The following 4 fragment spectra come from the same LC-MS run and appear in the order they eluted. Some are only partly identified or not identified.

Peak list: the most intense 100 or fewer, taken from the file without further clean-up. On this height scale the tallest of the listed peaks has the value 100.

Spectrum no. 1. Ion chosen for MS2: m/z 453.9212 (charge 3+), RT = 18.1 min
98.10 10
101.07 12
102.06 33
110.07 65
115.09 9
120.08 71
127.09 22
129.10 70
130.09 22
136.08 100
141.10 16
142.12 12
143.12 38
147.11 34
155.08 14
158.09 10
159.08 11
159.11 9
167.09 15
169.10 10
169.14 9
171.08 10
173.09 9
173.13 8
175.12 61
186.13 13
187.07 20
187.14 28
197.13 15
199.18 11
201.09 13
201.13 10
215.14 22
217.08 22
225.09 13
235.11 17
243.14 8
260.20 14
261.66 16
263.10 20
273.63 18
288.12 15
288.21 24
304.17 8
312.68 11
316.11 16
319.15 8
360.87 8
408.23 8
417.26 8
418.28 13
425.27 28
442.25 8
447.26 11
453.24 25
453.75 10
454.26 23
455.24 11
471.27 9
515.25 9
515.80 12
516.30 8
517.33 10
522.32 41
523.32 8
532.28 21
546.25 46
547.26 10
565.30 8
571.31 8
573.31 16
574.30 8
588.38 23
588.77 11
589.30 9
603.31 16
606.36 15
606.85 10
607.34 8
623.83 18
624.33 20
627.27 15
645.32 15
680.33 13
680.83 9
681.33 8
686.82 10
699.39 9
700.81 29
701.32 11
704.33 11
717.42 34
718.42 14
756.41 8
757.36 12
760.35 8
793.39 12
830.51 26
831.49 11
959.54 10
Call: ITDAELEAVKE(me)K
ID confidence: 80%
Not ruled out: ITDAELEAVK(me)EK (10%)
Protein match: Solute carrier family 12 member 1 (SLC12A1, Q13621)
What each peak is (best match): immonium E (102.06), y1-18 (129.10), y1-17 (130.09), y1 (147.11), a2 (187.14), y3-17^2+ (201.13), b2 (215.14), y8-18^2+ (471.27), y9^2+ (515.80), y9^2+ isotope (516.30), y4 (517.33), y10^2+ (573.31), y5 (588.38), y11^2+ (623.83), y11^2+ isotope (624.33), y6-18 (699.39), y6 (717.42), y7 (830.51), y8 (959.54)

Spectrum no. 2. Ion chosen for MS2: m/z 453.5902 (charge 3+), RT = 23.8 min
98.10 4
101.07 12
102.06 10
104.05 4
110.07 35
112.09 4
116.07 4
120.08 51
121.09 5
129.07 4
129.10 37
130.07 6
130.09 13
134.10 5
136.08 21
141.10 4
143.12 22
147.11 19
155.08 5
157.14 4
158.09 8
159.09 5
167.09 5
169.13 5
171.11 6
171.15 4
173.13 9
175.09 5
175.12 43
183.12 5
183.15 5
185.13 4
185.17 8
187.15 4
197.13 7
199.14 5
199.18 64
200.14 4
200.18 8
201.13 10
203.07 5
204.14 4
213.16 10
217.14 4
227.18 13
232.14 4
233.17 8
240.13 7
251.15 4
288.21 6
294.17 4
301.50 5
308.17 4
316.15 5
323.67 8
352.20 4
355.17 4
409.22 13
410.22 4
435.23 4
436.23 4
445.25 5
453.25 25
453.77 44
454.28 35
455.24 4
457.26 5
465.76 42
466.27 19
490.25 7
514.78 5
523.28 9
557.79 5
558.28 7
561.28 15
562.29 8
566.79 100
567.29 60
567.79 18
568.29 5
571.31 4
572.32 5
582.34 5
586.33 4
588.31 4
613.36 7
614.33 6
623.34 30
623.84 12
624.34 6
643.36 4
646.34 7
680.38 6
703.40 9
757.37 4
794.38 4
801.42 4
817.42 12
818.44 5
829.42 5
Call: LISDINK(me)AWER
ID confidence: 90%
Matched intensity: 46%
What each peak is: immonium E (102.06), y1-17 (158.09), immonium W (159.09), y1 (175.12), a2 (199.18), a2 isotope (200.18), b2 (227.18), int ISD (316.15), y5^2+ (352.20), y6^2+ (409.22), y7-17^2+ (457.26), y7^2+ (465.76), y7^2+ isotope (466.27), y3 (490.25), y8^2+ (523.28), y9-18^2+ (557.79), y9-17^2+ (558.28), y4 (561.28), y9^2+ (566.79), y9^2+ isotope (567.29), y9^2+ 2nd isotope (567.79), y10-18^2+ (614.33), y10^2+ (623.34), y10^2+ isotope (623.84), y10^2+ 2nd isotope (624.34), y5 (703.40), y6 (817.42)

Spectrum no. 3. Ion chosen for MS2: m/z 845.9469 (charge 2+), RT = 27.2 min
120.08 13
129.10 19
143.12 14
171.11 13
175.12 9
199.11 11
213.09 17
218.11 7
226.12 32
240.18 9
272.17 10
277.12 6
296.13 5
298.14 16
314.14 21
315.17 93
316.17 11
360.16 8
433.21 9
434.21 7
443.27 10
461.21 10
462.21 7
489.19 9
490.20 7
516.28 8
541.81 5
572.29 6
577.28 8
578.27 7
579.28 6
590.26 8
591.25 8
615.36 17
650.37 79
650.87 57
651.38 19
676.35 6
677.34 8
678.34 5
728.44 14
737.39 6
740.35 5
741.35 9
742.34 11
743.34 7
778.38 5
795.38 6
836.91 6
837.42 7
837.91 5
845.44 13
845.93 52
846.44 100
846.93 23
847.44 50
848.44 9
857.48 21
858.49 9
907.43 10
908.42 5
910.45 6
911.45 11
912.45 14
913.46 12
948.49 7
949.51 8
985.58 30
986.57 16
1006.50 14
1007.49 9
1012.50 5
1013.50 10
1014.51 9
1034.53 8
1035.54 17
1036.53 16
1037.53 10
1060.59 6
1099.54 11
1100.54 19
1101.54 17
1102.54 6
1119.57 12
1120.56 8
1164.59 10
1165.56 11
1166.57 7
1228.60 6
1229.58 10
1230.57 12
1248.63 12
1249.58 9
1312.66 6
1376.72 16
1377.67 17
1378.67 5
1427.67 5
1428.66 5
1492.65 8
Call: FEDPK(me)FEVIEKPQA
ID confidence: 85%
Not ruled out: something else (15%)
Matched intensity: 31%; Protein match: ATP synthase peripheral stalk subunit F6, mitochondrial (ATP5PF, P18859)
What each peak is: immonium F (120.08), y2 (218.11), b2 (277.12), y3-17 (298.14), y3 (315.17), y3 isotope (316.17), a4 (461.21), b4 (489.19), int PK(me)FE (516.28), y11^2+ (650.37), y11^2+ isotope (650.87), y11^2+ 2nd isotope (651.38), int PK(me)FEVI (728.44), b12^2+ (737.39), b6 (778.38), p-17^2+ (837.42), b7 (907.43), b7 isotope (908.42), b8 (1006.50), b8 isotope (1007.49), b9 (1119.57), b10 (1248.63), b11 (1376.72)

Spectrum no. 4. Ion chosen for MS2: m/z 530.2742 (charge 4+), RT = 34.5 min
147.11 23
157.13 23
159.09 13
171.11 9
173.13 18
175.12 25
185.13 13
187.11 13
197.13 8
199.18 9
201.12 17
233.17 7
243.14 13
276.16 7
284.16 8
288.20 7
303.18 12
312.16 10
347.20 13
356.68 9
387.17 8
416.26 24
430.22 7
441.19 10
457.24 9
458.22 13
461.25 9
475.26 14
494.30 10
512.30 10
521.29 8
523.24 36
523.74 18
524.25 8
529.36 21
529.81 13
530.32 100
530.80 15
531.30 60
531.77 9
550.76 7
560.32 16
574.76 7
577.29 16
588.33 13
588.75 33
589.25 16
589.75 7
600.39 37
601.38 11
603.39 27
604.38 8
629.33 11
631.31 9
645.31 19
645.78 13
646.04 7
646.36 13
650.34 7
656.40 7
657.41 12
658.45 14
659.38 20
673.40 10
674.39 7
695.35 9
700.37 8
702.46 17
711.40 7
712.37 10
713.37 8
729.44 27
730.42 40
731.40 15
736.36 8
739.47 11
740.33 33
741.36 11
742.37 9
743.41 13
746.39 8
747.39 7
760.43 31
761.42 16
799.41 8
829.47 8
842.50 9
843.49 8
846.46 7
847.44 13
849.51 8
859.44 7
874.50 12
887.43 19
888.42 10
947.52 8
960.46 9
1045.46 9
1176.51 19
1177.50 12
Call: no confident match

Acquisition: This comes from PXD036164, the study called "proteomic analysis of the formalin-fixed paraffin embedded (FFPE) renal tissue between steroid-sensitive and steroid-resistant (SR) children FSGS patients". The sample analysed here came from Homo sapiens. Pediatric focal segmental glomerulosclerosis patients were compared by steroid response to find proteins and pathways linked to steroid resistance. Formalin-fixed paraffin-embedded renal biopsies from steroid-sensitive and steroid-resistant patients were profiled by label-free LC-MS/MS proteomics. FFPE sections deparaffinized (xylene, ethanol series), lysed/reduced/alkylated at 99°C, trypsin digested, C18 desalted; EASY-nLC 1200 C18 75 min gradient on Q Exactive HF-X, DDA, HCD. Experimental condition: material: kidney biopsy, formalin-fixed paraffin-embedded; clinical group: focal segmental glomerulosclerosis (children). The proteins underwent trypsin digestion. Fragmentation mode: HCD.